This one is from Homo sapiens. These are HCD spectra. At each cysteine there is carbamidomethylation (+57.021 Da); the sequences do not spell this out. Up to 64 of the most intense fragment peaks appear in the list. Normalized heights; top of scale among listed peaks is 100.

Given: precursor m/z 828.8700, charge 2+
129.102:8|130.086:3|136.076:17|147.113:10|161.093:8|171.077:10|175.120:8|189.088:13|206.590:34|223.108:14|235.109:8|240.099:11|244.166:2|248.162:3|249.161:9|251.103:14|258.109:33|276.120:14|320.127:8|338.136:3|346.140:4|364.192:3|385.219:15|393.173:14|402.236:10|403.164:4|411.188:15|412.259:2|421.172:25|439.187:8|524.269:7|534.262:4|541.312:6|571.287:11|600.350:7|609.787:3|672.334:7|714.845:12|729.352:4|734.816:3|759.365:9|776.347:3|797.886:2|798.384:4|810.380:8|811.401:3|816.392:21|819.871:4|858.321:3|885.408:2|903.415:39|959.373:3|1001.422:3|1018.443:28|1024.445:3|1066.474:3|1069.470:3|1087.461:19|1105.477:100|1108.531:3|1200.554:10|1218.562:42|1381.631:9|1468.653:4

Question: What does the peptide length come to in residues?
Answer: Number of residues: 16.

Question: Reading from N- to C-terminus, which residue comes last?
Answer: The residue is lysine (K).

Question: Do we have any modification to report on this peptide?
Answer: No, none.

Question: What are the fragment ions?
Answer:
- 147.11: y1
- 248.16: y2
- 385.22: y3
- 571.29: y5
- 672.33: y6
- 759.37: y7
- 816.39: y8
- 903.42: y9
- 1018.44: y10
- 1105.48: y11
- 1218.56: y12
- 609.79: y12++
- 1381.63: y13
- 1468.65: y14
- 189.09: b2
- 276.12: b3
- 439.19: b4
- 129.10: y1-H2O
- 130.09: y1-NH3
- 798.38: y8-H2O
- 885.41: y9-H2O
- 1001.42: y10-NH3
- 1087.46: y11-H2O
- 1200.55: y12-H2O
- 171.08: b2-H2O
- 258.11: b3-H2O
- 421.17: b4-H2O
- 534.26: b5-H2O
- 161.09: a2
- 411.19: a4
- 819.87: precursor-H2O++
- 223.11: internal-SY-CO
- 251.10: internal-SY
- 320.13: internal-SSY-H2O
- 338.14: internal-SSY
- 136.08: immonium Y

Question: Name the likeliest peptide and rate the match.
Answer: TSSYLSDSGSTGEHTK [99%]

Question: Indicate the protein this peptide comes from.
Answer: Amino acid transporter heavy chain SLC3A2 (SLC3A2, P08195), residues 401 to 416.

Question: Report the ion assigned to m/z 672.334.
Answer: m/z 672.334 represents y6, namely the last 6 residues (TGEHTK), charge 1+.